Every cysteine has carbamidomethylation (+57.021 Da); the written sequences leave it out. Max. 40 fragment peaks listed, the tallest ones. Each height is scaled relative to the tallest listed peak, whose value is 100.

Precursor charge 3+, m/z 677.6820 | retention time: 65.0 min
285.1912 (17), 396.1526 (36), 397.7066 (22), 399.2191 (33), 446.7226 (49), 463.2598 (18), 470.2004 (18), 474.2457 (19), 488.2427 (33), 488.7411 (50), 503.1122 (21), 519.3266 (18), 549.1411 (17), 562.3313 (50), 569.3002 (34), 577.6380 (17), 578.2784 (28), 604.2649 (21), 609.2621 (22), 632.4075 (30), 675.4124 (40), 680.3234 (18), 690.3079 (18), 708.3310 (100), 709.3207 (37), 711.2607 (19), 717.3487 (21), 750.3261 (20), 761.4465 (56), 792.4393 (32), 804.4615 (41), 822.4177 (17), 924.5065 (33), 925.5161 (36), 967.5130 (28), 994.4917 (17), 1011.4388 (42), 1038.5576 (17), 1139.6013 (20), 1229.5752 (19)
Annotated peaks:
562.33,y4
675.41,y5 +I
804.46,y6 +E
967.51,y7 +Y
1038.56,y8 +A
1139.60,y9 +T
609.26,b5
708.33,b6 +V
446.72,b8^2 +IA
690.31,b6-H2O
488.24,b9-H2O^2
488.74,b9-NH3^2
Candidate peptides: {"NVHEEVIATAYEIIK[Carbamyl]MK": "60%", "NVHEEVIATAYEIIKMK[Carbamyl]": "30%"}
Positional isomers that this scan does not fully resolve.
Measured neutral mass: 2030.024 Da

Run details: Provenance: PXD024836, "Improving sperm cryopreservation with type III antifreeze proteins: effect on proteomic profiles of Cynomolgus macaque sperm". Conditions of this sample: organism: Macaca fascicularis; material: sperm. Protein cleavage by trypsin. Mass spectrometer used: timsTOF Pro.